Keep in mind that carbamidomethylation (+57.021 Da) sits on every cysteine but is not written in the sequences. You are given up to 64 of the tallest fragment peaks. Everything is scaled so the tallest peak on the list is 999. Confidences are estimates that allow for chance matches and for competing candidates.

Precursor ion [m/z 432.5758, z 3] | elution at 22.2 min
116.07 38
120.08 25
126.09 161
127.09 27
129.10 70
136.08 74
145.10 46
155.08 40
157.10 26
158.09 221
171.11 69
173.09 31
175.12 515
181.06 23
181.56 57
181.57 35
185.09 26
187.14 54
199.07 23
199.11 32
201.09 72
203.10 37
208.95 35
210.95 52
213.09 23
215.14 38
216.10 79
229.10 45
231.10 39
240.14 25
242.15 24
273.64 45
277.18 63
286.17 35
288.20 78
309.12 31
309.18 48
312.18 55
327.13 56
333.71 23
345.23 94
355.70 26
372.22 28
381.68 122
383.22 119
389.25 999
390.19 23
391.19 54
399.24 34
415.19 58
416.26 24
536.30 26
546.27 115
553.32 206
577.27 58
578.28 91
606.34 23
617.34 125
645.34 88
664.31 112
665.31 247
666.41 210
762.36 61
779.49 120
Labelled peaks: y1 175.12 | y1-NH3 158.09 | y5 666.41 | y4 553.32 | K(ac)-NH3 immonium 126.09 | y6 779.49 | y3 383.22 | y2 312.18 | a2 145.10 | b2-H2O 155.08 | b2 173.09 | y4-NH3 536.30 | y5²⁺ 333.71
Leading candidate: ATESQIIK[Acetyl]AHR
Match probability: 0.99
Other contenders: n/a
Elemental formula: C55H94N18O18 | Backbone bonds with an ion: 7 of 10 | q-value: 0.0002 | Source protein: Zuotin (ZUO1, P32527) | Protein's organism: Saccharomyces cerevisiae

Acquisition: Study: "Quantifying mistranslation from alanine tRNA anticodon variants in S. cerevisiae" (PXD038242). Origin (species): Saccharomyces cerevisiae. Conditions of this sample: material: cells; medium: medium lacking leucine and uracil. Digestion of the proteins employed trypsin. Peptides were fragmented with HCD and the spectra were recorded on Orbitrap Eclipse.